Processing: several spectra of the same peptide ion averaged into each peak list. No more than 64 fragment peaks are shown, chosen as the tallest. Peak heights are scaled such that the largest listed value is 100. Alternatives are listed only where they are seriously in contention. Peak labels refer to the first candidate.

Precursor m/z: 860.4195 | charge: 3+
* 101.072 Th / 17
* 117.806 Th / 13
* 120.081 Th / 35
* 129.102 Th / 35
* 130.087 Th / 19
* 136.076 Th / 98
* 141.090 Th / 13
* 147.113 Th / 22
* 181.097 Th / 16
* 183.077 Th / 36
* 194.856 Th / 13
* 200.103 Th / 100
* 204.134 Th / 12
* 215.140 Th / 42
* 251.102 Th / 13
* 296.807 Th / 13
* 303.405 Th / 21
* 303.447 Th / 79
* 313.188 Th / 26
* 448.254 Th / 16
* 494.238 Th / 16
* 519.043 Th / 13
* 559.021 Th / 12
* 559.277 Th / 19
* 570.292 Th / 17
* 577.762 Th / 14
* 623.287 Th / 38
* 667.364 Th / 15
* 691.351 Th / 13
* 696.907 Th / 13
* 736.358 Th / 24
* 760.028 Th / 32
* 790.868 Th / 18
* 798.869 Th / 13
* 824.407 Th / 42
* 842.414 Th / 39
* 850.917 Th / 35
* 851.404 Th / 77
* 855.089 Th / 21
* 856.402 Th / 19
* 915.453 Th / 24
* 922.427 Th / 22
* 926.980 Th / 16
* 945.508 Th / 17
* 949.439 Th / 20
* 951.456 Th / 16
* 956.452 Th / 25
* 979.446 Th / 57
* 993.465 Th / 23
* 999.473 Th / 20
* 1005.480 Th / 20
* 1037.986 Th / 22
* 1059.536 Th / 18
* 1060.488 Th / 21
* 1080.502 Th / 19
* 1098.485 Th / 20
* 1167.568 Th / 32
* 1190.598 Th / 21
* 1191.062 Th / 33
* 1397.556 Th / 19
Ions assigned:
  494.238 y4
  623.287 y5 +E
  736.358 y6 +I
  851.404 y7 +D
  922.427 y8 +A
  979.446 y9 +G
  1080.502 y10 +T
  798.869 y15^2
  1005.480 y19^2
  1190.598 y22^2 +LQE
  200.103 b2 +AQ
  313.188 b3 +L
  570.292 b5 +QE
  559.277 y5-CH4SO
  915.453 y9-CH4SO
  183.077 b2-NH3
  856.402 b17-NH3^2
  101.072 imm. Q
Proposed sequence: AQLQEIAQTKAADMTGADIEAM[+15.9949]TR [99%]
PTMs: oxidation on M22 | Molecular formula: C105H179N31O40S2 | Matched intensity: 35% | Species: Escherichia coli | Order not fixed by the main ion series: A1-Q2, Q4-E5, I6-T9, K10-M14, A21-R24

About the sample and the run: organism=Escherichia coli. The peptide ions were fragmented by HCD.